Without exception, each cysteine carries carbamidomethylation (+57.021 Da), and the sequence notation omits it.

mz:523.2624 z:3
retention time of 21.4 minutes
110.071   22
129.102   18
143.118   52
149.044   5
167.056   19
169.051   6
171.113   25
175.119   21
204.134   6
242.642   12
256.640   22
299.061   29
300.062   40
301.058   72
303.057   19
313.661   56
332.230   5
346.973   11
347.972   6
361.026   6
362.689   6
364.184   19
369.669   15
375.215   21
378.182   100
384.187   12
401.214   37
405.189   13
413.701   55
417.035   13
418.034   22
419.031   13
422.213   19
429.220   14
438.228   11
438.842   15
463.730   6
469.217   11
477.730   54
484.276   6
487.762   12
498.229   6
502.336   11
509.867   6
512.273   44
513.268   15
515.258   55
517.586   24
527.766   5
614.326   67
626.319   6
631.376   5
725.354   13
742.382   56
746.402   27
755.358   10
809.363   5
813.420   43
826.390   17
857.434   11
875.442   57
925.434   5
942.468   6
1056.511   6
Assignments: 110.071 = imm(H), 175.119 = y1, 256.640 = b4++, 313.661 = b5++, 362.689 = y6-H2O++, 369.669 = b6-NH3++, 375.215 = b3, 378.182 = b6++, 384.187 = y3-NH3, 401.214 = y3, 405.189 = b7-NH3++, 413.701 = b7++, 469.217 = b8-NH3++, 477.730 = b8++, 484.276 = a4, 498.229 = y4-NH3, 512.273 = b4, 515.258 = y4, 517.586 = prec-NH3+++, 614.326 = y5, 626.319 = b5, 725.354 = y6-NH3, 742.382 = y6, 755.358 = b6, 809.363 = b7-NH3, 813.420 = y7, 826.390 = b7, 925.434 = y8-NH3, 942.468 = y8, 1056.511 = y9
Call: RAFHNEAQVNPER - very high
Modifications: none
Theoretical neutral mass: 1566.7651 Da
Mass error: +0.1 ppm
Protein match: T-complex protein 1 subunit alpha (TCP1, P17987)
Residues: 468-480
Residues the ladder does not order: R1-F3, P11-E12

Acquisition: Species: Homo sapiens. Acquired with HCD fragmentation.